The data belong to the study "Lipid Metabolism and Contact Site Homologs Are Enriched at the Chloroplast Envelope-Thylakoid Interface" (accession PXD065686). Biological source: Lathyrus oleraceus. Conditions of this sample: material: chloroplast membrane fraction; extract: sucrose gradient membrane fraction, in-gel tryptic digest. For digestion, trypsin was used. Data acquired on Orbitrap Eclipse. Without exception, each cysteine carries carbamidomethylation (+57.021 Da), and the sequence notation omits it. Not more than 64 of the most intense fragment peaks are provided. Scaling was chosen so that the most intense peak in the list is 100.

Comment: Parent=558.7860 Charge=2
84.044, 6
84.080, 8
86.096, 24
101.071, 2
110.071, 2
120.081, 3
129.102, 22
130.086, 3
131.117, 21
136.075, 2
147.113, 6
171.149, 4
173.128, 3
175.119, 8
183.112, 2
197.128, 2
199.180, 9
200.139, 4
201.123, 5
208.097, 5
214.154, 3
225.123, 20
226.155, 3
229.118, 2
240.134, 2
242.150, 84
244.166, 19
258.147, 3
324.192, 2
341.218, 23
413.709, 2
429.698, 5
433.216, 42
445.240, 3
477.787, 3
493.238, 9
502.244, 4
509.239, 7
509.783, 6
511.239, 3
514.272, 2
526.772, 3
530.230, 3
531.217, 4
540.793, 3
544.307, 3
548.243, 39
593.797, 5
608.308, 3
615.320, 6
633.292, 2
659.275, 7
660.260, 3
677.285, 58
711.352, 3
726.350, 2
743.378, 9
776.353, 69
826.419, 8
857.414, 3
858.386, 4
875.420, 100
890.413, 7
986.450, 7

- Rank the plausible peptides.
  LQVVEN[+0.9840]GNSR
Posterior probability: 99%

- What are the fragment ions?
  84.044 = imm(E-H2O), 86.096 = imm(L/I), 101.071 = imm(Q), 175.119 = y1, 201.123 = int. VE-CO, 214.154 = a2, 225.123 = b2-NH3, 229.118 = int. VE, 242.150 = b2, 324.192 = b3-NH3, 341.218 = b3, 429.698 = y8-NH3^2, 433.216 = y4, 493.238 = y9-H2O^2, 502.244 = y9^2, 530.230 = y5-H2O, 531.217 = y5-NH3, 548.243 = y5, 659.275 = y6-H2O, 660.260 = y6-NH3, 677.285 = y6, 776.353 = y7, 857.414 = y8-H2O, 875.420 = y8, 986.450 = y9-NH3

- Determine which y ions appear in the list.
  y1, y4, y5, y6, y7, y8 and y9.

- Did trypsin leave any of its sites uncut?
  None.

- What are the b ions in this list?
  b2 and b3.

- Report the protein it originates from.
  Uncharacterized protein ycf33 (KIW84_040090, A0A9D4X645, Pisum sativum), residues 62 to 71.